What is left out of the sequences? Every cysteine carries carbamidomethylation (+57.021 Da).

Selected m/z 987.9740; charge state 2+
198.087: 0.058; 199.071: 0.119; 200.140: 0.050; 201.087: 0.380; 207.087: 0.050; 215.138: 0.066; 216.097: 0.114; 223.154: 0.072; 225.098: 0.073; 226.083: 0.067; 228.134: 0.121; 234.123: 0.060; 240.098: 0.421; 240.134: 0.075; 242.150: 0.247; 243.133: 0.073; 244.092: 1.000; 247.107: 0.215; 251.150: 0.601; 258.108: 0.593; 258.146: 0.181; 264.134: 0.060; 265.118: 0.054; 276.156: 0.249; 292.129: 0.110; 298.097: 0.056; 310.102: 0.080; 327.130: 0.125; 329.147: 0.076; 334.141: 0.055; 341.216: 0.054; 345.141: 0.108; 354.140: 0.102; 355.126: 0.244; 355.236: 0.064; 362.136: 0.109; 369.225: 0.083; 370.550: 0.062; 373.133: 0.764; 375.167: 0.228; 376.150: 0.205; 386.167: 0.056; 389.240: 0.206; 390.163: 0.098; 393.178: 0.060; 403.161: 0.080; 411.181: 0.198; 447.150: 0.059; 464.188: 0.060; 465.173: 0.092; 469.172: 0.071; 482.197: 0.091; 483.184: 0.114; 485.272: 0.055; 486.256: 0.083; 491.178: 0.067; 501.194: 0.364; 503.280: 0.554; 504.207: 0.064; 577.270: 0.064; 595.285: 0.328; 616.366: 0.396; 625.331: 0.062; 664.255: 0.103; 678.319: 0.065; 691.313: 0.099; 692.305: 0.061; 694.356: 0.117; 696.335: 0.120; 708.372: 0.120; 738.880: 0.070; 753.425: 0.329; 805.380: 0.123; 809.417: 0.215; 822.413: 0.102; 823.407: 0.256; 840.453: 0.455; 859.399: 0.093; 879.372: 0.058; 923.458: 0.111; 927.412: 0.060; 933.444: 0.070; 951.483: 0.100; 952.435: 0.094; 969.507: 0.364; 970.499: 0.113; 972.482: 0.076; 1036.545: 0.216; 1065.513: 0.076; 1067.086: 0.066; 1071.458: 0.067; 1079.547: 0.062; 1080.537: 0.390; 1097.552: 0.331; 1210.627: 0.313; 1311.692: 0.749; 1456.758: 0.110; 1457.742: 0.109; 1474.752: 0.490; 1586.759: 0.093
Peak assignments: 200.140: IN-CO internal | 201.087: AE internal | 207.087: SH-H2O internal | 215.138: TL internal | 216.097: a3 | 223.154: HI-CO internal | 225.098: SH internal | 226.083: b3-H2O | 228.134: IN internal | 240.098: EQ-H2O internal | 242.150: LQ internal | 243.133: LE internal | 244.092: b3 | 247.107: YT-H2O internal | 251.150: HI internal | 258.108: EQ internal | 258.146: y2-H2O | 264.134: QY-CO internal | 265.118: YT internal | 276.156: y2 | 292.129: QY internal | 329.147: AEQ internal | 341.216: INL internal | 345.141: a4 | 354.140: ESH internal | 355.126: b4-H2O | 373.133: b4 | 375.167: QYT-H2O internal | 386.167: GAEQ internal | 389.240: y3 | 393.178: QYT internal | 482.197: QESH internal | 483.184: b5-H2O | 485.272: y4-H2O | 486.256: y4-NH3 | 501.194: b5 | 503.280: y4 | 616.366: y5 | 664.255: b6 | 753.425: y6 | 840.453: y7 | 951.483: y8-H2O | 969.507: y8 | 1079.547: y9-H2O | 1080.537: y9-NH3 | 1097.552: y9 | 1210.627: y10 | 1311.692: y11 | 1456.758: y12-H2O | 1457.742: y12-NH3 | 1474.752: y12
Possible peptides:
  DGAEQYTLQESHINLEK - confident, 99%
Monoisotopic mass: 1973.9330 Da
Intensity explained: 71%
Bonds covered: 13 of 16
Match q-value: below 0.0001
Taxon: Leishmania mexicana
Residues whose order the peaks leave open: D1-A3, E16-K17

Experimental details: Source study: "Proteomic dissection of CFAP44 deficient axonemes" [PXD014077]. Species sampled: Leishmania mexicana MHOM/GT/2001/U1103. Sample conditions: strain: MHOM/GT/2001/U1103 Cas9 T7; material: flagellar skeletons (axonemes) of promastigotes; genotype: parental (Cas9 T7); extract: detergent- and salt-insoluble flagellar skeleton fraction. Proteins were cut into peptides with trypsin. Instrument: Q Exactive (fragmentation by HCD).